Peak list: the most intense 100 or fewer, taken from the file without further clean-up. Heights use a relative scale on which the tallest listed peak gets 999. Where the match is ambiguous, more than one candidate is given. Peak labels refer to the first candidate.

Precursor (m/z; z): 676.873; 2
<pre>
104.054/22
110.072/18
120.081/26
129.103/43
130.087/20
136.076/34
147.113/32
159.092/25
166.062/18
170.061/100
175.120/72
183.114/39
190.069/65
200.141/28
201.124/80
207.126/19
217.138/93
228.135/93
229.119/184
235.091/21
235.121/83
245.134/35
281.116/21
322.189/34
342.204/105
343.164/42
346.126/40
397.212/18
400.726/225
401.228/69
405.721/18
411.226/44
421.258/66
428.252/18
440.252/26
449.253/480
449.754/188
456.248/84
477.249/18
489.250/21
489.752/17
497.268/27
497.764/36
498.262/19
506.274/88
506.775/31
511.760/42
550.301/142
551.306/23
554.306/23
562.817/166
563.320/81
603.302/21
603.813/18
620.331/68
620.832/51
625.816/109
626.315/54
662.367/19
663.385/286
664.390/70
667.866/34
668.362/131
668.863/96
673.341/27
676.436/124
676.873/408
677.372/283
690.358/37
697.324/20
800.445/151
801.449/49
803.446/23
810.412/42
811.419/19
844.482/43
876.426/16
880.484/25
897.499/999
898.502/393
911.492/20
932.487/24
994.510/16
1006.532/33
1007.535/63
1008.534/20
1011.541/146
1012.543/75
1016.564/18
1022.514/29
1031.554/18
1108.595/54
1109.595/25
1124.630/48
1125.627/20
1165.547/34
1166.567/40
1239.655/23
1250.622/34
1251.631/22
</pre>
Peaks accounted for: 110.07 (Imm-H), 120.08 (Imm-F), 175.12 (y1), 200.14 (LN-28 internal), 201.12 (a2), 207.13 (PH-28 internal), 228.14 (LN internal), 229.12 (b2), 235.12 (PH internal), 322.19 (y2), 342.20 (b3), 343.16 (DLN internal), 400.73 (y6^2+), 401.23 (y6^2+ M+1), 421.26 (y3), 428.25 (a4), 440.25 (y7-18^2+), 449.25 (y7^2+), 449.75 (y7^2+ M+1), 456.25 (b4), 477.25 (PHLE internal), 497.27 (y8-18^2+), 497.76 (y8-17^2+), 498.26 (y8-17^2+ M+1), 506.27 (y8^2+), 506.78 (y8^2+ M+1), 550.30 (y4), 551.31 (y4 M+1), 554.31 (y9-17^2+), 562.82 (y9^2+), 563.32 (y9^2+ M+1), 620.33 (y10^2+), 620.83 (y10^2+ M+1), 662.37 (a6), 663.39 (y5), 664.39 (y5 M+1), 667.87 (prec-18^2+), 668.36 (prec-17^2+), 668.86 (prec-17^2+ M+1), 676.87 (prec^2+), 677.37 (prec^2+ M+1), 690.36 (b6), 800.45 (y6), 801.45 (y6 M+1), 803.45 (b7), 897.50 (y7), 898.50 (y7 M+1), 932.49 (b8), 994.51 (y8-17), 1011.54 (y8), 1012.54 (y8 M+1), 1031.55 (b9), 1124.63 (y9), 1125.63 (y9 M+1), 1239.66 (y10)
Call: LDLNPHLEVFR (prob. 99%)
Elemental formula: C62H97N17O17 | Monoisotopic mass: 1351.7248 Da | Bonds covered: 10 of 10 | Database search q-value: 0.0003 | Precursor neutral mass: 1351.731 Da

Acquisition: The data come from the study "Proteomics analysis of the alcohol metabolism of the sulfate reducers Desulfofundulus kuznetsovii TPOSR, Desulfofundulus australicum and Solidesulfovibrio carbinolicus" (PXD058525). Conditions of this sample: material: cells; genotype: wild type; treatment: electron donor: methanol; dose: 20 mM; medium: sulfate basal medium with cobalt and vitamin B12; time: mid-exponential phase. The protease here was trypsin. Mass spectrometer: Orbitrap Exploris 480. Fragmentation method: HCD.